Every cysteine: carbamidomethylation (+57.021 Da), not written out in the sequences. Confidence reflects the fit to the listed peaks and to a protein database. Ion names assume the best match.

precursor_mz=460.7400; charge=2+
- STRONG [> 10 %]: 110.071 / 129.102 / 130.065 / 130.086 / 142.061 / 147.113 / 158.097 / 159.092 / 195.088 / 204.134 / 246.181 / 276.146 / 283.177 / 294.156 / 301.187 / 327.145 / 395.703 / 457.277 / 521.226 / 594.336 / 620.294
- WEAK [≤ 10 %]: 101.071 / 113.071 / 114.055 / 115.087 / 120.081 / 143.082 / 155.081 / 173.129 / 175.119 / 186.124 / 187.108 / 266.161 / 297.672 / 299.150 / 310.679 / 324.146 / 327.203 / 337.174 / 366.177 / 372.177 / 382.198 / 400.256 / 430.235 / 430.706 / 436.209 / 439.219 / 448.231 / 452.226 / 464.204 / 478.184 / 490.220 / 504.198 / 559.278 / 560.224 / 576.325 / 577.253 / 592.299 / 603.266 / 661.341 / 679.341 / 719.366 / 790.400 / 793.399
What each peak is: {"y1+ +K": 147.113, "y2+ +G": 204.134, "y3+ +P": 301.187, "y4+ +V": 400.256, "y5+ +G": 457.277, "y6+ +H": 594.336, "y6++": 297.672, "b2+ +(+26)-NW": 327.145, "b3+ +H": 464.204, "b4+ +G": 521.226, "b5+ +V": 620.294, "y1-H2O+": 129.102, "y1-NH3+": 130.086, "y2-H2O+": 186.124, "y2-NH3+": 187.108, "y3-H2O+": 283.177, "y7-NH3++": 382.198, "b4-NH3+": 504.198, "b5-NH3+": 603.266, "a1+": 113.071, "a2+": 299.150, "a3+": 436.209, "a5+": 592.299, "parent-NH3++": 452.226, "int. PG": 155.081, "int. HG": 195.088, "int. HGV": 294.156, "int. WH": 324.146, "imm H": 110.071, "imm W": 159.092}
Match: (+26)-NWHGVPGK (0.90)
Modifications: an acetaldehyde adduct on the N-terminus
Intensity explained: 70%
Backbone bonds with an ion: 6 of 7
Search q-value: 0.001

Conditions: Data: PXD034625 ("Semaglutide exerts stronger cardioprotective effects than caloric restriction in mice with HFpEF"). Derived from Mus musculus. Proteins from plasma digested with trypsin, peptides fractionated offline (Dionex Ultimate 3000), separated by Easy-nLC 1200 and measured on Orbitrap Exploris 480 or Q Exactive HF; DDA library runs, DIA for samples. The sample: material: blood plasma. The proteins underwent trypsin digestion. Fragmentation type: HCD.